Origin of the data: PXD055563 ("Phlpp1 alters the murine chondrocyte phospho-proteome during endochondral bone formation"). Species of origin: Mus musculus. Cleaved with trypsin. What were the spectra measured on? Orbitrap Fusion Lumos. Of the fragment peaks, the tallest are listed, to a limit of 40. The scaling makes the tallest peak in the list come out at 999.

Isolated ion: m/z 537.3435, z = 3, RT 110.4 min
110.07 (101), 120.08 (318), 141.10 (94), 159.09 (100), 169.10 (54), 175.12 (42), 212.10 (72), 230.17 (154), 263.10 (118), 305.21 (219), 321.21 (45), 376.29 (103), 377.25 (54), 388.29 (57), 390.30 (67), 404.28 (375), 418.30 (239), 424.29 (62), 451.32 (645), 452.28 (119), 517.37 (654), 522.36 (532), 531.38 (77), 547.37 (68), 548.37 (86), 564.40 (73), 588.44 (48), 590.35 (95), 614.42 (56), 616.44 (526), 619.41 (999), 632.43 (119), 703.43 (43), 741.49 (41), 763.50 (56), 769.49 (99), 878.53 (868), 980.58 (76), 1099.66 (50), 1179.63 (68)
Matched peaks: Imm-F at 120.08; int PA-CO at 141.10; int PA at 169.10; int FD at 263.10; cleaved tag at 305.21; a1 at 376.29; b1 at 404.28; y1 at 451.32; b2 at 517.37; y2 at 522.36; a3 at 588.44; b3 at 616.44; y3 at 619.41; b4 at 763.50; b5 at 878.53
Likeliest peptide: [TMTpro]-VLVFDIPAK[TMTpro]
Conf.: 99%
PTMs: a TMTpro tag on the N-terminus and a TMTpro tag on K9
Calculated mass: 1609.0100 Da
Matched intensity: 73%
Cleavages seen: 8 of 8
Protein: WD repeat-containing protein 54 (Wdr54, Q9R0D8)
Location: 142-150
Observed mass: 1609.009 Da